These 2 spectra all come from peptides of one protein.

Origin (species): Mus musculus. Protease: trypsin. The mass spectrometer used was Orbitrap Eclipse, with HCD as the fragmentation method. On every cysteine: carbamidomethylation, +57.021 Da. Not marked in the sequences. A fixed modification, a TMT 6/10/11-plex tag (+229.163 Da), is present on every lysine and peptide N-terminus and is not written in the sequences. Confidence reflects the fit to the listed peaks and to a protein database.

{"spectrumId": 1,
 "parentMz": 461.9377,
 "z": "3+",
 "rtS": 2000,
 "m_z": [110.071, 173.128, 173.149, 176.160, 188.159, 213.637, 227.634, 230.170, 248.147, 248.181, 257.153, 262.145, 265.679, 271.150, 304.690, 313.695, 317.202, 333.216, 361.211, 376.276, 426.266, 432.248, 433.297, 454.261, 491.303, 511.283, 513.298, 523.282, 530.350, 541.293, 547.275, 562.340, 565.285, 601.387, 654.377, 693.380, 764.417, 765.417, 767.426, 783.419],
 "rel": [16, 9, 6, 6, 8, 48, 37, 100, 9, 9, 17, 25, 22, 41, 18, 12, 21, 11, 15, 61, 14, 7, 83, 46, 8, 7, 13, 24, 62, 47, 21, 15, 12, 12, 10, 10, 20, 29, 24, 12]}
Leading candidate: SHSLEAPGK [near certain]
Assigned peaks: 110.07 -> immonium H | 227.63 -> b2++ | 230.17 -> tag ion | 262.15 -> b3-H2O++ | 265.68 -> y3++ | 271.15 -> b3++ | 317.20 -> b1 | 376.28 -> y1 | 426.27 -> a2 | 433.30 -> y2 | 454.26 -> b2 | 513.30 -> a3 | 523.28 -> b3-H2O | 530.35 -> y3 | 541.29 -> b3 | 601.39 -> y4 | 654.38 -> b4 | 765.42 -> b5-H2O | 783.42 -> b5

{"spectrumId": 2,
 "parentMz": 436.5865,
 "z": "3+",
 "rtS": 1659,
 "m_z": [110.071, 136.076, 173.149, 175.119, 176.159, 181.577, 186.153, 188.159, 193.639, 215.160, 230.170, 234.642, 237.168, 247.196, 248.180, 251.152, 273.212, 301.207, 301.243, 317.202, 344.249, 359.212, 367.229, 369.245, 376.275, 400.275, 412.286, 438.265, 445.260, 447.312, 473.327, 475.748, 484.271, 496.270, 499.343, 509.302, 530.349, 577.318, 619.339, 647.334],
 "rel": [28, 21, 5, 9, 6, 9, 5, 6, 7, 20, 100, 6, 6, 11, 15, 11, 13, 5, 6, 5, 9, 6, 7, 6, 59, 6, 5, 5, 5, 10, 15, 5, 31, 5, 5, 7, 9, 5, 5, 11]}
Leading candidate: RDYNGPK [near certain]
Assigned peaks: 136.08 -> immonium Y | 193.64 -> b1++ | 230.17 -> tag ion | 237.17 -> y2++ | 251.15 -> b2++ | 376.28 -> y1 | 473.33 -> y2 | 484.27 -> b2-NH3 | 530.35 -> y3 | 647.33 -> b3-NH3

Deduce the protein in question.
Disks large-associated protein 3 (Dlgap3, Q6PFD5).

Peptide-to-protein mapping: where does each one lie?
SHSLEAPGK (183-191), RDYNGPK (192-198).

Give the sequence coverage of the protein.
2% coverage, from 16 of 977 residues.